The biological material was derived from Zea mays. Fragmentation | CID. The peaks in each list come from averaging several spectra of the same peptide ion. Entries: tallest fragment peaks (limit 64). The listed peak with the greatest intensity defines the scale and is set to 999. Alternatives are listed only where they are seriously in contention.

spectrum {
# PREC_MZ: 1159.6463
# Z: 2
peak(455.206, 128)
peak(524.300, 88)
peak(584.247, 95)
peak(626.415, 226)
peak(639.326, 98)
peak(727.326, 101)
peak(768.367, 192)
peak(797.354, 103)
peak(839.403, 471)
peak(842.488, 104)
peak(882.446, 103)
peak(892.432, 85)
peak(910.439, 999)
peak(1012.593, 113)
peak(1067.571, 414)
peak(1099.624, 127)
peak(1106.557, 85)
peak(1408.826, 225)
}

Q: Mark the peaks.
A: 626.415 -> y6, 842.488 -> y8 +SE, 1012.593 -> y10 +GL, 1099.624 -> y11 +S, 1408.826 -> y14 +PVL, 1067.571 -> y21²⁺, 524.300 -> b5, 639.326 -> b6 +D, 768.367 -> b7 +E, 839.403 -> b8 +A, 910.439 -> b9 +A, 1106.557 -> b11 +PV, 892.432 -> b9-H2O, 882.446 -> a9, 455.206 -> int PELD, 584.247 -> int PELDE

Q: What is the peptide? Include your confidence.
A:
- LAPELDEAAPVLSGLSEPIVVAK: 99%

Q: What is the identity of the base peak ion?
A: The peak at m/z 910.439 is the ion b9, which here means the first 9 residues (LAPELDEAA), charge 1+.

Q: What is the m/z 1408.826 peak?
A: That peak, m/z 1408.826, is y14: the last 14 residues (PVLSGLSEPIVVAK), charge 1+.